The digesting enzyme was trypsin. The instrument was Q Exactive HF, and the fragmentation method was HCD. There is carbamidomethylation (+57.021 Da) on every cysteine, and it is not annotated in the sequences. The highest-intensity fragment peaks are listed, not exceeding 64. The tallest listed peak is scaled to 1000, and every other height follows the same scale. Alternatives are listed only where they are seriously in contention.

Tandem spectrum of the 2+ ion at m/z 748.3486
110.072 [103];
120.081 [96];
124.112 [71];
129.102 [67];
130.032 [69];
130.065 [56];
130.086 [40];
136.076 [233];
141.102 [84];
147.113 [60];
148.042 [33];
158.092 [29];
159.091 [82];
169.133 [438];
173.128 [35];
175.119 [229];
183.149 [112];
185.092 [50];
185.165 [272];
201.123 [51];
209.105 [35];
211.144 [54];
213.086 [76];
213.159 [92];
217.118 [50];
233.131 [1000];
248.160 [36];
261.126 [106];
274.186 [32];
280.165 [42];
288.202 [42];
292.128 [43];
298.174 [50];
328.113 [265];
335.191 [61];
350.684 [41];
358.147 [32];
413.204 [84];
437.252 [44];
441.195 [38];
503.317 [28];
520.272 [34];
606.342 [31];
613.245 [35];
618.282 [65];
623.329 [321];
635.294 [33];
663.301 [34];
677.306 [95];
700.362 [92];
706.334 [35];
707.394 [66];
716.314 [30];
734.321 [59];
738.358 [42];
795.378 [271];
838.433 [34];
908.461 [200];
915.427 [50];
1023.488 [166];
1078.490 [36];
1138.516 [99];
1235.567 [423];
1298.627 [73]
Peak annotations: 175.119 is y1 +R | 274.186 is y2 +V | 437.252 is y3 +Y | 623.329 is y4 +W | 738.358 is y5 +D | 795.378 is y6 +G | 908.461 is y7 +I | 1023.488 is y8 +D | 1138.516 is y9 +D | 1235.567 is y10 +P | 618.282 is y10^2+ | 261.126 is b2 +M[+15.9949]L | 158.092 is y1-17 | 233.131 is a2 | 183.149 is int LP-28 | 185.092 is int PD-28 | 211.144 is int LP | 213.086 is int PD | 328.113 is int PDD | 441.195 is int LPDD | 613.245 is int PDDIGD | 136.076 is Y immonium | 159.091 is W immonium
Rank 1: M[+15.9949]LPDDIGDWYVR - confident, 99%
Mods: oxidation on M1
Explained intensity: 59%
Bonds covered: 10 of 11
Neutral mass: 1494.683 Da